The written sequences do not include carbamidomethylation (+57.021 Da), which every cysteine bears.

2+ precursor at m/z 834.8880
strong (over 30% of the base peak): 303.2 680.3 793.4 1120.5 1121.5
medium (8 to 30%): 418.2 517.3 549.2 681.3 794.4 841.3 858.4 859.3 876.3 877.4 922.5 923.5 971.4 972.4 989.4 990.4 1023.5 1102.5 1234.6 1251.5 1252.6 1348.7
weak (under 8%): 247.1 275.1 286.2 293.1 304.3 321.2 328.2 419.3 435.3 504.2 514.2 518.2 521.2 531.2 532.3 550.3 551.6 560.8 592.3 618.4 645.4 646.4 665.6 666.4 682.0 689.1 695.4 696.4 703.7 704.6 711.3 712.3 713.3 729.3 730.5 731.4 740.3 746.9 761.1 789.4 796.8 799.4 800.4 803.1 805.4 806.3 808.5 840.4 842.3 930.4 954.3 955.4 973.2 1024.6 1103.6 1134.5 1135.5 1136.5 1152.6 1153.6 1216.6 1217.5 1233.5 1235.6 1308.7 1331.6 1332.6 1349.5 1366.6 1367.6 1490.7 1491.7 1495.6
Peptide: [Delta:H(2)C(2)]-FM[Oxidation]NNPTEIYVDQR (70%)
Measured neutral mass: 1667.761 Da
Peak labels: 680.3 -> y(5), 1120.5 -> y(9), 793.4 -> y(6), 1121.5 -> y(9) isotope, 303.2 -> y(2), 517.3 -> y(4), 681.3 -> y(5) isotope, 418.2 -> y(3), 989.4 -> b(8), 1234.6 -> y(10), 549.2 -> b(4), 794.4 -> y(6) isotope, 858.4 -> b(7)-H2O, 876.3 -> b(7), 1348.7 -> y(11), 972.4 -> b(8)-NH3, 922.5 -> y(7), 1251.5 -> b(10), 1023.5 -> y(8), 1102.5 -> y(9)-H2O, 990.4 -> b(8) isotope, 877.4 -> b(7) isotope, 971.4 -> b(8)-H2O, 1252.6 -> b(10) isotope, 923.5 -> y(7) isotope, 1152.6 -> b(9), 1135.5 -> b(9)-NH3, 1235.6 -> y(10) isotope, 550.3 -> b(4) isotope, 293.1 -> a(2), 1331.6 -> y(11)-NH3, 531.2 -> b(4)-H2O, 435.3 -> b(3), 729.3 -> b(6)-H2O, 1233.5 -> b(10)-H2O, 1134.5 -> b(9)-H2O, 1153.6 -> b(9) isotope, 1216.6 -> y(10)-H2O, 646.4 -> b(5), 1366.6 -> b(11), 973.2 -> b(8)-NH3 isotope, 286.2 -> y(2)-NH3, 1024.6 -> y(8) isotope, 1495.6 -> y(12), 521.2 -> a(4), 1136.5 -> b(9)-NH3 isotope, 419.3 -> y(3) isotope, 1332.6 -> y(11)-NH3 isotope, 518.2 -> y(4) isotope, 321.2 -> b(2)

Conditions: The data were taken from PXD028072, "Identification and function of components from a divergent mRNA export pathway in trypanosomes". The sample was prepared from Trypanosoma cruzi Dm28c. Enzymatic digestion was performed using trypsin. Mass spectrometer: LTQ Orbitrap XL ETD. Fragment m/z values are accurate only to about 0.5.